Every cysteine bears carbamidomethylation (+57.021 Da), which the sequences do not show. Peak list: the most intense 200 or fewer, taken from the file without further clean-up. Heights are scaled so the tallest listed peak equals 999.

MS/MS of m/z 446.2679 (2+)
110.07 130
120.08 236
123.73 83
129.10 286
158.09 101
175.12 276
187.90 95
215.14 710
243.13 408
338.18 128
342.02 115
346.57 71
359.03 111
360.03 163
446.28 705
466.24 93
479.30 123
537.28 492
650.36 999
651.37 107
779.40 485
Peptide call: not identified
Neutral mass: 890.521 Da

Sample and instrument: Sample conditions: organism: Plasmodium falciparum. Protease for the digest: trypsin. Dissociation method: HCD.